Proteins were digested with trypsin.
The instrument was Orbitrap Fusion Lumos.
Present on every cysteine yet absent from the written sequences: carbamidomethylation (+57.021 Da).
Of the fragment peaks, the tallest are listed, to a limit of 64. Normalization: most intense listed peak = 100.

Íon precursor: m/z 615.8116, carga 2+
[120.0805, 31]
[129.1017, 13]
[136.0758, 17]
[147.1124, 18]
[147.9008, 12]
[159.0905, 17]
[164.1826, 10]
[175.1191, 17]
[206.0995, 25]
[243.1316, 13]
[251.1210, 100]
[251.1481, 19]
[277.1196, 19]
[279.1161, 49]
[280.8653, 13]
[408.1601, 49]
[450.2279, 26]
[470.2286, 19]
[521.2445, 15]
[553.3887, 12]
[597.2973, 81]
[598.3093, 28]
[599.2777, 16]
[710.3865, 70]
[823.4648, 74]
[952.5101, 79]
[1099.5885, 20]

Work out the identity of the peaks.
ion	m/z
y_1	175.1191
y_4	450.2279
y_5	597.2973
y_6	710.3865
y_7	823.4648
y_8	952.5101
y_9	1099.5885
b_2	279.1161
b_3	408.1601
b_4	521.2445
a_2	251.1210
EL internal	243.1316
FE internal	277.1196
immonium F	120.0805

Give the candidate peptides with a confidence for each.
  MFELLFTSSR, probability 99%

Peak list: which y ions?
y1, y4, y5, y6, y7, y8 and y9.

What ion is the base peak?
m/z 251.1210 is due to a_2, that is, the first 2 residues (MF), charge 1+, minus CO.